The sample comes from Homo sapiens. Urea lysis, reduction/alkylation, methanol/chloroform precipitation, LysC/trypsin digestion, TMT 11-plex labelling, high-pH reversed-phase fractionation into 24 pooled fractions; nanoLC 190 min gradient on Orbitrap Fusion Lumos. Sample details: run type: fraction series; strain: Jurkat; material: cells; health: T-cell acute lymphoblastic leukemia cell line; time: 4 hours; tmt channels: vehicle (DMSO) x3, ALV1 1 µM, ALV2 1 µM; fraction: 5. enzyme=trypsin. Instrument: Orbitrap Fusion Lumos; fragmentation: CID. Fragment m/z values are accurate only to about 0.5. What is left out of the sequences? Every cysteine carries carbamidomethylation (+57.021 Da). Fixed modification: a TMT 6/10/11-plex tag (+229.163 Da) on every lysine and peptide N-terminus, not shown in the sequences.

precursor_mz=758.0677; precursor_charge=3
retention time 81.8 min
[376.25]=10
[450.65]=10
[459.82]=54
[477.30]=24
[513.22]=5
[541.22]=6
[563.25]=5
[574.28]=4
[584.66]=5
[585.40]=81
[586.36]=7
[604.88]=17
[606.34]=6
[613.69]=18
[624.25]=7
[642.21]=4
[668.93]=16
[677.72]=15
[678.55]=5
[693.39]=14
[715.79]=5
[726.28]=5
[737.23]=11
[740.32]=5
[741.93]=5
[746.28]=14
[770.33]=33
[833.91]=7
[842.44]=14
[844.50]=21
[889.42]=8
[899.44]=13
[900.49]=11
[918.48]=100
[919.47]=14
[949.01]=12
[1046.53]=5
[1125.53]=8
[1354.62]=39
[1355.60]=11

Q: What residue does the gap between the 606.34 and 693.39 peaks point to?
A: Gap: 87.05 | Match: serine (S) | Residue mass: 87.03

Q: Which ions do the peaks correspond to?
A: 376.25 [y1]; 459.82 [y6²⁺]; 477.30 [y2]; 563.25 [b8²⁺]; 574.28 [y8²⁺]; 585.40 [b3]; 586.36 [b3+i]; 604.88 [b9-H2O²⁺]; 606.34 [y3]; 613.69 [b9²⁺]; 668.93 [b10-H2O²⁺]; 677.72 [b10²⁺]; 693.39 [y4]; 715.79 [y11²⁺]; 726.28 [b11²⁺]; 833.91 [b13²⁺]; 842.44 [b5]; 844.50 [y13²⁺]; 889.42 [b14-H2O²⁺]; 899.44 [b6]; 918.48 [y6]; 919.47 [y6+i]; 1046.53 [y7]; 1125.53 [b8]; 1354.62 [b10]; 1355.60 [b10+i]

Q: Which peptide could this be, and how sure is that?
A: ELLPCGPETQPQSETK, firm

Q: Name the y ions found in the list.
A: y1, y2, y3, y4, y6, y7, y8, y11 and y13.